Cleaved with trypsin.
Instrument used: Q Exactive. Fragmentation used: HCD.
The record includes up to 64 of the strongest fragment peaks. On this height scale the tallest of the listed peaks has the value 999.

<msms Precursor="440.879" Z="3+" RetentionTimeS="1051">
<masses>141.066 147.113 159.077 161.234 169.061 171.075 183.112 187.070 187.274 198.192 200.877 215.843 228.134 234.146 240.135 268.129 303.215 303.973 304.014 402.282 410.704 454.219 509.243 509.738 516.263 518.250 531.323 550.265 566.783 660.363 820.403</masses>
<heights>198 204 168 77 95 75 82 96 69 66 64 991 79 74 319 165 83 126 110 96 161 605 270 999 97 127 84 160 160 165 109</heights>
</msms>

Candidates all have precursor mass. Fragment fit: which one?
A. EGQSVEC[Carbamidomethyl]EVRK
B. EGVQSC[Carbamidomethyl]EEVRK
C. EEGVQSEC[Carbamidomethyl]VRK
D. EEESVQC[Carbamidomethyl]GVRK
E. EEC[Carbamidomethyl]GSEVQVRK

Answer B: EGVQSC[Carbamidomethyl]EEVRK. Matched b and y fragment ions: 7 for A, 10 for B, 3 for C, 3 for D and 3 for E.

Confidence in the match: almost certain, 99%
Interpreted peaks: y1+ = 147.11, a2+ = 159.08, b2-H2O+ = 169.06, b2+ = 187.07, int VQ = 228.13, b3-H2O+ = 268.13, y2+ = 303.22, y3+ = 402.28, y6++ = 410.70, y7++ = 454.22, y8-H2O++ = 509.24, y8-NH3++ = 509.74, y8++ = 518.25, y4+ = 531.32, y5+ = 660.36, y6+ = 820.40